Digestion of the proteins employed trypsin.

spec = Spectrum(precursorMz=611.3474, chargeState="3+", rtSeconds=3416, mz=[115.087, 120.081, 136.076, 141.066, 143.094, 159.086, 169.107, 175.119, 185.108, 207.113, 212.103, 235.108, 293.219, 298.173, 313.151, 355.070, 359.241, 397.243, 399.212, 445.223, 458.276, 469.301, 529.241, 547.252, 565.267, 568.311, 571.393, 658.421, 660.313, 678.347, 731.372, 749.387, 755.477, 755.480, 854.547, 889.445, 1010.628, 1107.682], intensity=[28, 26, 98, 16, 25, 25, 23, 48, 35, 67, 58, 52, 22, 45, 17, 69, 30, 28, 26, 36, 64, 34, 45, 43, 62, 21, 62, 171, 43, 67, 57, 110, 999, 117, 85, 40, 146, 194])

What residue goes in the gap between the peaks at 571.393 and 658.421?
The gap equals 87.028 and corresponds to serine (S), which has a residue mass of 87.032.

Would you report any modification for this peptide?
No, nothing to report.

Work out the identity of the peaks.
y(1)+ +R	175.12
y(3)+ +LA	359.24
y(5)+ +LV	571.39
y(6)+ +S	658.42
y(7)+ +P	755.48
y(8)+ +V	854.55
b(2)+ +YA	235.11
b(6)+	565.27
b(7)+ +I	678.35
b(8)+ +A	749.39
b(6)-H2O+	547.25
b(8)-H2O+	731.37
b(10)-H2O+	889.45
a(2)+	207.11
int VPSL	397.24
Imm-Y	136.08

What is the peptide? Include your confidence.
YATASAIAASAVPSLVLAR
Posterior probability: 0.99